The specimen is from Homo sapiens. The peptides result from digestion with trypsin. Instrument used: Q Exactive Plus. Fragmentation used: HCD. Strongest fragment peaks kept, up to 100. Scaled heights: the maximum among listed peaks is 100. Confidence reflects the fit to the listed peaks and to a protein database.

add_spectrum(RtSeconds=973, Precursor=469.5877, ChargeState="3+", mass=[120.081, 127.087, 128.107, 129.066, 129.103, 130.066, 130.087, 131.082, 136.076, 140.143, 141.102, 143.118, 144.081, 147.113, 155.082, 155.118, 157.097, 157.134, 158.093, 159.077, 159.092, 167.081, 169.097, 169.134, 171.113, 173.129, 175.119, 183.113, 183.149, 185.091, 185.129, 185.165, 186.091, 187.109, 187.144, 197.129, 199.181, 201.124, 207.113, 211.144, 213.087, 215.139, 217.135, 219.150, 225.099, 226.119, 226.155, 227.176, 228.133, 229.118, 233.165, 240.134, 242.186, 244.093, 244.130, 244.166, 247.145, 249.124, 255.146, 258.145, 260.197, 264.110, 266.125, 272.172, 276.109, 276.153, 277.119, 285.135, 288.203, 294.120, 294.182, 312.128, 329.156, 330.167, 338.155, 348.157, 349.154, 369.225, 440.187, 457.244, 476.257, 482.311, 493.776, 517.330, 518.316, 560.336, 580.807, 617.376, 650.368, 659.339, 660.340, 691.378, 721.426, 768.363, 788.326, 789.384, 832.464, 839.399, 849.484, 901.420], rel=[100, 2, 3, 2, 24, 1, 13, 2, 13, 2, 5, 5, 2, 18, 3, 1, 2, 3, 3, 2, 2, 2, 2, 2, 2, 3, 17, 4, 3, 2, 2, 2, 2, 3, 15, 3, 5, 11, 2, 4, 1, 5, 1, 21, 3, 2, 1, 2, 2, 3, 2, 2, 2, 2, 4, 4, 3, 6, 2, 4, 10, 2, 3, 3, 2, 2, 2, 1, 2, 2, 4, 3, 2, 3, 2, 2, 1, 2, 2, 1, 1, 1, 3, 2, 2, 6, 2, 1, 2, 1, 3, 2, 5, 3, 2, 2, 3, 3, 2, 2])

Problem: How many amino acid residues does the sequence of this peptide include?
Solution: It contains 13 residues.

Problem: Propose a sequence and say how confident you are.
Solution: FVSSHQGFSGILK
Certainty: very strong, 99%

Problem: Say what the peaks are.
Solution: F immonium 120.081 | y1-H2O 129.103 | y1-NH3 130.087 | int. GI-CO 143.118 | y1 147.113 | int. VS-H2O 169.097 | int. GI 171.113 | int. VS 187.109 | y3^2+ 187.144 | int. IL-CO 199.181 | a2 219.150 | int. SH 225.099 | int. IL 227.176 | int. SGI-H2O 240.134 | y2-H2O 242.186 | b2 247.145 | int. SGI 258.145 | y2 260.197 | int. HQ 266.125 | int. SSH-H2O 294.120 | int. SSH 312.128 | int. SSHQ 440.187 | y9^2+ 493.776 | y5 517.330 | y11^2+ 580.807 | y7 721.426 | y8-NH3 832.464 | y8 849.484

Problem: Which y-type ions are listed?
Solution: y1, y2, y3, y5, y7, y8, y9 and y11.

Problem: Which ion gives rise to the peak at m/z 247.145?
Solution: mz=247.145; ion=b2; description=the first 2 residues (FV), charge 1+

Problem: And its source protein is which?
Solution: Pseudouridylate synthase 7 homolog (PUS7, Q96PZ0), residues 119 to 131.

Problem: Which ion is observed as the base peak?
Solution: The peak at m/z 120.081 comes from F immonium, that is, the immonium ion of phenylalanine.